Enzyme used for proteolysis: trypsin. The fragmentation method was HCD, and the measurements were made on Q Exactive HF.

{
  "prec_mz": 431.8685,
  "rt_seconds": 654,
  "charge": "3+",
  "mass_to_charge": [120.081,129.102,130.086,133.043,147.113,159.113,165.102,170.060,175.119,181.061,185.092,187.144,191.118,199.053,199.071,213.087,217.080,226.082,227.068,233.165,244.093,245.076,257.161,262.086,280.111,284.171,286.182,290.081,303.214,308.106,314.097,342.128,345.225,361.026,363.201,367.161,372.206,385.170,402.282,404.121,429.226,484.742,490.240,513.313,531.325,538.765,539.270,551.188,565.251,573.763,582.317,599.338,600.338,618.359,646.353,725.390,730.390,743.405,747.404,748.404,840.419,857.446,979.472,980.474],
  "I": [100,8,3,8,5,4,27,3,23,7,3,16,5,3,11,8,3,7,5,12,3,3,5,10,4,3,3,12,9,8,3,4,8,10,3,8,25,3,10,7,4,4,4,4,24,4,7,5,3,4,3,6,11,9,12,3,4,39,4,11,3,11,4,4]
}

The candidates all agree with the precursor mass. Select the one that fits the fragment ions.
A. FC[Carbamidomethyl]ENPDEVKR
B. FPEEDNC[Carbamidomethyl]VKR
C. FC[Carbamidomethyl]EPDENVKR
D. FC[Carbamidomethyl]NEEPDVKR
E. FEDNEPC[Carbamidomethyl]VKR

The answer is A. Number of matched b and y ions: 12 for A, 4 for B, 7 for C, 8 for D and 4 for E.

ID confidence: very strong
Peak labels: 120.081 -> imm. F, 133.043 -> imm. C(cam), 175.119 -> y1, 185.092 -> internal PD-CO, 213.087 -> internal PD, 217.080 -> internal DE-CO, 226.082 -> internal EN-H2O, 227.068 -> internal DE-H2O, 244.093 -> internal EN, 245.076 -> internal DE, 257.161 -> y4-H2O++, 262.086 -> internal C[Carbamidomethyl]E-CO, 280.111 -> a2, 290.081 -> internal C[Carbamidomethyl]E, 303.214 -> y2, 308.106 -> b2, 342.128 -> internal PDE, 363.201 -> y6-H2O++, 372.206 -> y6++, 402.282 -> y3, 404.121 -> internal C[Carbamidomethyl]EN, 429.226 -> y7++, 484.742 -> y8-H2O++, 513.313 -> y4-H2O, 531.325 -> y4, 551.188 -> b4, 565.251 -> y9-NH3++, 573.763 -> y9++, 646.353 -> y5, 725.390 -> y6-H2O, 743.405 -> y6, 840.419 -> y7-NH3, 857.446 -> y7